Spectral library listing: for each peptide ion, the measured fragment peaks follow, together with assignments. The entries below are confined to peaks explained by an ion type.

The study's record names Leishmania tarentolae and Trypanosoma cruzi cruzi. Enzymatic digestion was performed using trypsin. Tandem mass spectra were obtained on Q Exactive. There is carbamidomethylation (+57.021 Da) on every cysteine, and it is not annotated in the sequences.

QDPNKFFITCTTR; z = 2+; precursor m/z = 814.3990
175.119;10 y1
184.108;7 int PN-CO
212.103;44 int PN
216.098;7 a2
226.083;29 b2-H2O
227.067;8 b2-NH3
243.145;11 int NK
244.093;14 b2
276.167;5 y2
323.135;3 b3-H2O
324.121;3 b3-NH3
340.198;38 int PNK
377.216;4 y3
437.178;4 b4-H2O
438.158;3 b4-NH3
487.267;20 int PNKF
537.244;9 y4
565.275;6 b5-H2O
566.264;5 b5-NH3
587.310;4 y9^2+
634.334;7 int PNKFF
638.294;35 y5
684.345;8 y11-NH3^2+
692.855;22 y11^2+
713.327;11 b6-NH3
747.418;5 int PNKFFI
750.368;3 y12^2+
751.379;35 y6
805.393;20 precursor-H2O^2+
805.890;27 precursor-NH3^2+
898.446;87 y7
1045.515;100 y8
1173.609;20 y9
1287.642;8 y10
1384.705;33 y11
Chance of being right: 99%

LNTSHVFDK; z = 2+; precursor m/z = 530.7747
84.082;14 Imm-K-NH3
86.097;100 Imm-L/I
110.072;7 Imm-H
129.103;12 y1-H2O
130.087;11 y1-NH3
147.113;13 y1
211.108;8 b2-NH3
228.135;16 b2
237.134;3 int HV
262.142;6 y2
409.206;5 y3
645.336;6 y5
732.370;7 y6
833.412;11 y7
914.433;5 b8
947.457;8 y8
Chance of being right: 99%